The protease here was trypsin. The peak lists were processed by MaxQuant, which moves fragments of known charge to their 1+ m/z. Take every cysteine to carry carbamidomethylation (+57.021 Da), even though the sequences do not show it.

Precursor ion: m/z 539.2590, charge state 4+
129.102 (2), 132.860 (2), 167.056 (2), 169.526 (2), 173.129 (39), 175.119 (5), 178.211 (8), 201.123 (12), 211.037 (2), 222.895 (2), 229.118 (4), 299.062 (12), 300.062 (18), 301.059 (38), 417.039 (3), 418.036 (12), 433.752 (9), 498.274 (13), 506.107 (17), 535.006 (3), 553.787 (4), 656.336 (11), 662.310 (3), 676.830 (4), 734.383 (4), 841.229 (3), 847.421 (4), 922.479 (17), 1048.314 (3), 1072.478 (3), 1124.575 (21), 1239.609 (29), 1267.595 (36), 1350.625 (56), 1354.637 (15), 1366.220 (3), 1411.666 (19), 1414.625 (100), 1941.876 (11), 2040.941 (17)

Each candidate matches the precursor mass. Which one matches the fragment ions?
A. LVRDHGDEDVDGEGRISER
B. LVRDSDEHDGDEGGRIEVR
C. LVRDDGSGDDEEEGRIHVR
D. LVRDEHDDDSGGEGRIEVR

It is C, LVRDDGSGDDEEEGRIHVR.

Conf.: high
Assigned peaks: y1 175.119; y7^2 433.752; y8^2 498.274; prec-NH3^4 535.006; y9-H2O^2 553.787; b6 656.336; y9 1124.575; y10 1239.609; y11 1354.637; y12 1411.666; y17 1941.876; y18 2040.941